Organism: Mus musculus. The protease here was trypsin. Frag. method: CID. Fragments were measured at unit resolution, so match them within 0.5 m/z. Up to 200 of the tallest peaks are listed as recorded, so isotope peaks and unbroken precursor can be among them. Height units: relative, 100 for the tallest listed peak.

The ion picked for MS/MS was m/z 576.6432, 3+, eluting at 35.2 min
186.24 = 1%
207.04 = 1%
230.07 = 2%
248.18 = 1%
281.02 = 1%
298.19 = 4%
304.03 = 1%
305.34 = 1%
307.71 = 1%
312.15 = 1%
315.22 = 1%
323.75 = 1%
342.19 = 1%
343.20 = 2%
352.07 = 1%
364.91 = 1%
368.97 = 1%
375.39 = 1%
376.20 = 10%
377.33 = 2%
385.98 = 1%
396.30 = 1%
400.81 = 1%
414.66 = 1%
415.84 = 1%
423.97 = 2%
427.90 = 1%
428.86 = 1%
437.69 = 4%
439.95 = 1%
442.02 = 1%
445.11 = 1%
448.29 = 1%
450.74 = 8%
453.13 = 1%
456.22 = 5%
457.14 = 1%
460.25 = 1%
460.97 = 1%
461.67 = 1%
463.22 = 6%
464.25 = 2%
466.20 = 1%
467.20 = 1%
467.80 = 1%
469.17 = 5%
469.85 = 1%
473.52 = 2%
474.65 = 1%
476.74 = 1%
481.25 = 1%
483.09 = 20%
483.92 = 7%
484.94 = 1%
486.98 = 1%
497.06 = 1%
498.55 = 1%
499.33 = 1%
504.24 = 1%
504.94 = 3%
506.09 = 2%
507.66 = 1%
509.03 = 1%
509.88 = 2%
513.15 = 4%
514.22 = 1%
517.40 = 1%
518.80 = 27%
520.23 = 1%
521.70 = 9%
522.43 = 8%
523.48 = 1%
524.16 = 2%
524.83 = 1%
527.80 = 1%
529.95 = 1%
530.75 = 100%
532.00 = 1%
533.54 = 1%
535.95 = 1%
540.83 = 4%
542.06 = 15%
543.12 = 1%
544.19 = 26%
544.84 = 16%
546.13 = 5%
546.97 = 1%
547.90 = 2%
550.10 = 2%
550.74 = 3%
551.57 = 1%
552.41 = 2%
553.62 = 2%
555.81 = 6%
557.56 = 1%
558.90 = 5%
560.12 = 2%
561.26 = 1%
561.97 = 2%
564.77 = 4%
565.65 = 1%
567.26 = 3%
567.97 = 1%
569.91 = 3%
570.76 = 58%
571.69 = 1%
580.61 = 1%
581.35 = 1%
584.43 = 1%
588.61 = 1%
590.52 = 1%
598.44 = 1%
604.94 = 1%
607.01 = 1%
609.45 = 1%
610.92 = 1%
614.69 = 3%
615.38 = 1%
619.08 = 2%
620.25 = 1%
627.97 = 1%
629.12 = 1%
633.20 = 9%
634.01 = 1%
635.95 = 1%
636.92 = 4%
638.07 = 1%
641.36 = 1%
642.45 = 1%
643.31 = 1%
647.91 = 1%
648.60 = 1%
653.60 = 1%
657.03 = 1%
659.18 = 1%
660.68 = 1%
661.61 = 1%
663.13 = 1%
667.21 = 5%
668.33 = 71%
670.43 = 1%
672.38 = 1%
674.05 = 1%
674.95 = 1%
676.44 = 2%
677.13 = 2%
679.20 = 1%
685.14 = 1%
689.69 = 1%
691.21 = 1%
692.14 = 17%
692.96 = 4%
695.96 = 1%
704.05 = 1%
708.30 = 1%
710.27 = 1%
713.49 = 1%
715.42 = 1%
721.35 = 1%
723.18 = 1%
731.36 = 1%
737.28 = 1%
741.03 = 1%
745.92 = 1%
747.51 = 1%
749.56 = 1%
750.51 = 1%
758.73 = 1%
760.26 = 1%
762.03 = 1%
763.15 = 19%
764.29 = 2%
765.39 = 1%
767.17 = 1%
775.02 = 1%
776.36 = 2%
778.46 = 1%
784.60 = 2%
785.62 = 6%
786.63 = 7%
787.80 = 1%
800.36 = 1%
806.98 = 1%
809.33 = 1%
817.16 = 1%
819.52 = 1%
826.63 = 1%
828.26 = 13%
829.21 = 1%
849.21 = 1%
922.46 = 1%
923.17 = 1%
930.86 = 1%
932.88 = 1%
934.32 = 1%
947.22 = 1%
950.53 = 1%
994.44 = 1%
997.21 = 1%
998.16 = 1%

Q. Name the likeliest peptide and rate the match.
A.
  [+229.1629]-IIPDC[+57.0215]HADNSK[+229.1629] [99%]

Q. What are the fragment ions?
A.
m/z 376.20: y1
m/z 377.33: y1+i
m/z 450.74: y6^2
m/z 456.22: b2
m/z 457.14: b2+i
m/z 463.22: y2
m/z 464.25: y2+i
m/z 483.09: b6^2
m/z 518.80: b7^2
m/z 521.70: y7-18^2
m/z 530.75: y7^2
m/z 567.26: b8-18^2
m/z 570.76: parent-18^3
m/z 633.20: b9^2
m/z 636.92: y9^2
m/z 668.33: b4
m/z 692.14: y4
m/z 692.96: y4+i
m/z 828.26: b5
m/z 829.21: b5+i

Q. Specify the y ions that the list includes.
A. y1, y2, y4, y6, y7 and y9.

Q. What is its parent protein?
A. Upstream stimulatory factor 2 (Usf2, Q64705), residues 261 to 271.

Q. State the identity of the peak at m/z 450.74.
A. The identity of the m/z 450.74 peak is y6^2: the last 6 residues (HADNSK), charge 2+.

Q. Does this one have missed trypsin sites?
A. None were missed.